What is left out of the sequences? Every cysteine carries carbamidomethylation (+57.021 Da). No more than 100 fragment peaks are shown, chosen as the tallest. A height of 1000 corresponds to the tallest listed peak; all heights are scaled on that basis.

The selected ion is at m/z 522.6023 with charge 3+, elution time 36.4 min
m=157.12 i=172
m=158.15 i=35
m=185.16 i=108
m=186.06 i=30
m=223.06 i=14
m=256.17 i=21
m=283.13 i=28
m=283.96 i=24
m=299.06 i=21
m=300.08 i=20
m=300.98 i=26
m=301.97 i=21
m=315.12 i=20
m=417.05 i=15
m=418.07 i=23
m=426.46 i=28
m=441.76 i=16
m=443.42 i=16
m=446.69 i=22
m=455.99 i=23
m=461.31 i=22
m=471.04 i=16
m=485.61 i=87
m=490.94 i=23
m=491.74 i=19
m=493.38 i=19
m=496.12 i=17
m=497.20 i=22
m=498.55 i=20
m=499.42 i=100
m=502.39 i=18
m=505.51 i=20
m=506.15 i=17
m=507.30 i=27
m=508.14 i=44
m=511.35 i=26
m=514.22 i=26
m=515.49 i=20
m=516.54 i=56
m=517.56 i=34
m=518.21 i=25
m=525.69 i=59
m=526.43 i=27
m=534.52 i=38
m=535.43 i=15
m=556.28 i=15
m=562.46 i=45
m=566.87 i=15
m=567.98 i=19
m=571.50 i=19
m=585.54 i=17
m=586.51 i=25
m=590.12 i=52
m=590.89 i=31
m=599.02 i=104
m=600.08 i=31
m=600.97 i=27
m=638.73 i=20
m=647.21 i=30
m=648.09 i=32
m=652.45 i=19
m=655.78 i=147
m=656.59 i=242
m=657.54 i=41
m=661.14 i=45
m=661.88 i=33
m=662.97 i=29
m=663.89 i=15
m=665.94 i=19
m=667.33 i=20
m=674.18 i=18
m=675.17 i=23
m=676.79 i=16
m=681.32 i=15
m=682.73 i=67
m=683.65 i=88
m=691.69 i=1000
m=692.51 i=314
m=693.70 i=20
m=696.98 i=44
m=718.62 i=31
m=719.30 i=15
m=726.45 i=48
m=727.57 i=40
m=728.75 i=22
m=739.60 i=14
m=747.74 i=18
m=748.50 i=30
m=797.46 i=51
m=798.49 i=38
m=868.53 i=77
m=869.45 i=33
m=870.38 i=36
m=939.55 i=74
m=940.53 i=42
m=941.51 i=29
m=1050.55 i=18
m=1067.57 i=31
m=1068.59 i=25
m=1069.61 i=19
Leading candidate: ALANEQAAAAHELEK
Match confidence: very strong, 99%
Other contenders: none close
Modifications: none; Elemental formula: C66H108N20O24; Explained intensity: 43%; Organism: Homo sapiens; Termini: one end was not made by the enzyme; Residues the ladder does not order: A1-L2, A10-K15
Fragment annotation: 691.69 (y13++), 157.12 (a2+), 655.78 (y12++), 185.16 (b2+), 599.02 (y11++), 499.42 (b5+ or y14+++), 868.53 (y8+), 939.55 (y9+), 797.46 (y7+), 726.45 (y6+), 940.53 (y9+ iso1), 534.52 (y10++), 869.45 (y8+ iso1), 1067.57 (y10+), 1068.59 (y10+ iso1), 256.17 (b3+)

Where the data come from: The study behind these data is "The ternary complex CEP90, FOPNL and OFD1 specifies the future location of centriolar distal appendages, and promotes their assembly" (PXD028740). Source organism: Homo sapiens. Proteins were proteolysed with trypsin. The fragmentation method was CID, and the measurements were made on Orbitrap Fusion. Low-resolution MS/MS; allow 0.5 m/z on fragment masses.